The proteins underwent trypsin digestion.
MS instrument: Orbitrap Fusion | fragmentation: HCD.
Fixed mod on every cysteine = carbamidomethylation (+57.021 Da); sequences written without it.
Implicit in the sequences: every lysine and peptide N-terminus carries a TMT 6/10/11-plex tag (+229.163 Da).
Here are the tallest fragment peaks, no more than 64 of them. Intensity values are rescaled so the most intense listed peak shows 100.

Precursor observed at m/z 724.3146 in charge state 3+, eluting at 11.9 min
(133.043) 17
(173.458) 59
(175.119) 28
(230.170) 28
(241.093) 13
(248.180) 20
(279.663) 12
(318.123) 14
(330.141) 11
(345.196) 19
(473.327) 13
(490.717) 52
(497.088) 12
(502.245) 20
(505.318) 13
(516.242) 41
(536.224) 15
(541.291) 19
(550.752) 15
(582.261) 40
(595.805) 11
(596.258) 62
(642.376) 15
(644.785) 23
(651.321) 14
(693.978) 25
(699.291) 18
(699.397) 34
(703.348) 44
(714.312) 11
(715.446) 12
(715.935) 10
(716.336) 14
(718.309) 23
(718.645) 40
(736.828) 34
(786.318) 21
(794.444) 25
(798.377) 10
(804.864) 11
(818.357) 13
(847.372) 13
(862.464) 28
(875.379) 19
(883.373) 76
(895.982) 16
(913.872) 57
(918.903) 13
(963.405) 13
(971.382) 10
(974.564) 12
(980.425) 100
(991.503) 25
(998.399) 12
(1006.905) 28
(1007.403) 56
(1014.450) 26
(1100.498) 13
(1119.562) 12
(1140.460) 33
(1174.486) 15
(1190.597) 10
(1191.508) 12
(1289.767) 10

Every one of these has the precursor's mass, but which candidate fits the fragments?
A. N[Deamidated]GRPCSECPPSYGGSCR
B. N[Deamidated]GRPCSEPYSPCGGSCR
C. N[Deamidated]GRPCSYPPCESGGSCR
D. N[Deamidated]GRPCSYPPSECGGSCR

The peptide is N[Deamidated]GRPCSECPPSYGGSCR (A). Matches among the b and y ions: 19 for A, 10 for B, 8 for C and 8 for D.

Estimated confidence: 99%
Annotated peaks:
immonium C(cam)	133.043
y_1	175.119
whole tag	230.170
b_3++	279.663
y_2-NH3	318.123
b_1	345.196
y_9++	490.717
b_7++	516.242
y_5	536.224
b_3-NH3	541.291
b_8++	596.258
b_9++	644.785
y_6	699.291
precursor-H2O+++	718.309
precursor-NH3+++	718.645
b_11++	736.828
y_7	786.318
b_5-NH3	798.377
b_12++	818.357
b_14++	875.379
y_8	883.373
y_16++	913.872
b_15++	918.903
y_9-NH3	963.405
y_9	980.425
b_7-NH3	1014.450
y_10	1140.460
b_8-NH3	1174.486
b_8	1191.508